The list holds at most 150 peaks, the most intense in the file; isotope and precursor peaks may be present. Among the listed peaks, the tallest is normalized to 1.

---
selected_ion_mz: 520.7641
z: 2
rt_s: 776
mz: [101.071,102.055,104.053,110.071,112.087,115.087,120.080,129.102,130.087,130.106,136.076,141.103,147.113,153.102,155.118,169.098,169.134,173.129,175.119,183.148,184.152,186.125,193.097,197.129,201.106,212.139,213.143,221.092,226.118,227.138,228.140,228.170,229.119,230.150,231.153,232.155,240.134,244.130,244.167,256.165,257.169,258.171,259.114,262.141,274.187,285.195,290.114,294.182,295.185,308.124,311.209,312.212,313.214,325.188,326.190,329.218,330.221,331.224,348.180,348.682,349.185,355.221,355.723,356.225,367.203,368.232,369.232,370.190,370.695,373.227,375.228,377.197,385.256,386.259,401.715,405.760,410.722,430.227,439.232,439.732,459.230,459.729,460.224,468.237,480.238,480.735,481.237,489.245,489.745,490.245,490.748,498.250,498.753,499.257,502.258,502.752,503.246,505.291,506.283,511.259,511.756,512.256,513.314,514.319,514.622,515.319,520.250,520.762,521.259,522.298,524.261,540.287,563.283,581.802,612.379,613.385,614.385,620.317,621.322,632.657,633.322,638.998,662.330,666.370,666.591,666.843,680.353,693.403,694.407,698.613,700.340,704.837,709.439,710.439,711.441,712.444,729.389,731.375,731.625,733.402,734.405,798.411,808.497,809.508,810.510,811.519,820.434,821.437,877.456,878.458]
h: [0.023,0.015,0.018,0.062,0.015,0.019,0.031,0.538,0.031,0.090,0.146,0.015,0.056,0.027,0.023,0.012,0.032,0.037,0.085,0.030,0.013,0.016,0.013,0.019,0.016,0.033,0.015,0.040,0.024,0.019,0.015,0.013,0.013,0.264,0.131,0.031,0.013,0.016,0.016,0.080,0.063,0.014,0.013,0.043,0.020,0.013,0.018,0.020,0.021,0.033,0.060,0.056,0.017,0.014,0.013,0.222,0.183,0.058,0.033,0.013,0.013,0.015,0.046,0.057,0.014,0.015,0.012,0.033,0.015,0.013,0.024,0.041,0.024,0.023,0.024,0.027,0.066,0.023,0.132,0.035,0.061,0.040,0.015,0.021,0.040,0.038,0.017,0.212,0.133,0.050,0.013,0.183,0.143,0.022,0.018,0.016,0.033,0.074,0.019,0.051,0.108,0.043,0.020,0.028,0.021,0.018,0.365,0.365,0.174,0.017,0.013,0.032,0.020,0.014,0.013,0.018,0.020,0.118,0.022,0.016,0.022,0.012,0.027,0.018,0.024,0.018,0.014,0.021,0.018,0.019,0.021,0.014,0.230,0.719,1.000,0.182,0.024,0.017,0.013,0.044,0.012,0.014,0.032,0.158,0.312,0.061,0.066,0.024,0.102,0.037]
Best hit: YGSLDKAMR
Confidence: 99%
Modified residues: none; Molecular formula: C44H73N13O14S; Precursor error: +1.5 ppm; Matched intensity: 20%; Cleavages seen: 7 of 8; Source protein: Phosphodiester glycosidase domain-containing protein (Amuc_1920, B2UNL7); Protein positions: 62-70; Taxon: Akkermansia muciniphila
Identified fragments: 104.053 immonium M, 112.087 immonium R-NH3, 136.076 immonium Y, 175.119 y1+, 193.097 a2+, 221.092 b2+, 290.114 b3-H2O+, 308.124 b3+, 367.203 y6++, 377.197 y3+, 401.715 y7-H2O++, 410.722 y7++, 430.227 y8-H2O++, 439.232 y8++, 439.732 y8++ M+1, 505.291 y4+, 511.756 precursor-H2O++, 512.256 precursor-H2O++ M+1, 520.762 precursor++, 521.259 precursor++ M+1, 620.317 y5+, 621.322 y5+ M+1, 733.402 y6+, 734.405 y6+ M+1, 820.434 y7+, 821.437 y7+ M+1, 877.456 y8+, 878.458 y8+ M+1
Likely also present: TKVPVQPLR/2 at m/z 519.33, with 230.150 b2+, 329.218 b3+, 385.256 y3+, 513.314 y4+, 612.379 y5+, 709.439 y6+

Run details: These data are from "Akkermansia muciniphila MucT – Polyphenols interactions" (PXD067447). The biological source of the sample is Akkermansia muciniphila ATCC BAA-835. The proteins underwent trypsin digestion. Mass spectrometer Orbitrap Exploris 480, fragmentation HCD.